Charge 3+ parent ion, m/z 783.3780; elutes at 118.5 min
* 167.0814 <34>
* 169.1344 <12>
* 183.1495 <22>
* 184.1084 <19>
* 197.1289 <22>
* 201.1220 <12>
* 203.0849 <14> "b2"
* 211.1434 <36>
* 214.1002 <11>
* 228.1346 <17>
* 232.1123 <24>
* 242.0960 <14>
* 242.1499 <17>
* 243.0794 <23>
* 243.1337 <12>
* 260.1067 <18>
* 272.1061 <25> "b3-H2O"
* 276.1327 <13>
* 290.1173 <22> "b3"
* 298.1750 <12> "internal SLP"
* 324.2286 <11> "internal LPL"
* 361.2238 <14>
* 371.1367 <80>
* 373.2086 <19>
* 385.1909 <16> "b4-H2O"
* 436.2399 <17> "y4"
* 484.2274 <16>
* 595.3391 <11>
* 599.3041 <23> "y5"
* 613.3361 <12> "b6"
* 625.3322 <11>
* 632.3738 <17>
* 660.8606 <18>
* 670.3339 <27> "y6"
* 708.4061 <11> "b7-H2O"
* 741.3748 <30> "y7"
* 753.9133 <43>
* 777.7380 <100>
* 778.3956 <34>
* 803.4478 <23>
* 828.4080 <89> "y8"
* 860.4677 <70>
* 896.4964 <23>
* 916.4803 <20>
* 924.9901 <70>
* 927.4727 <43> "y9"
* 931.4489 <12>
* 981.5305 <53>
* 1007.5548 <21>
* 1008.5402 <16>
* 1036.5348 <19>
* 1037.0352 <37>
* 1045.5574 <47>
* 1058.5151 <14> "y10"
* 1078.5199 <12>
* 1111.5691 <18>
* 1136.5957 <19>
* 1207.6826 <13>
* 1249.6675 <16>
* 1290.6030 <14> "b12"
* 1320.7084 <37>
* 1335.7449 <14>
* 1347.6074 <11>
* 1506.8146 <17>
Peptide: MASLPLISSTC[Carbamidomethyl]EMVSAAYTSTK
Assignment confidence: 99%
Mods: carbamidomethylation on C11
Chemical formula: C99H166N24O35S3
Calculated monoisotopic mass: 2347.1110 Da
Explained intensity: 24%
Bond coverage: 10 of 21
Neutral mass: 2347.112 Da
Likely also present: QMQLENVSVALEFLDRESIK, charge 3, m/z 783.75; its peaks: b2 260.1067, y5 632.3738, y8 1007.5548, y9 1136.5957, y10 1249.6675, y11 1320.7084, y13 1506.8146

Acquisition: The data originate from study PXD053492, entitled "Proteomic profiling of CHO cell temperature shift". This one is from Cricetulus griseus. Experimental condition: strain: CHO-K1 (monoclonal antibody producing); material: cells; medium: SFM-II; treatment: 37 °C (no shift). Cleaved with trypsin. Acquired on Orbitrap Eclipse with HCD.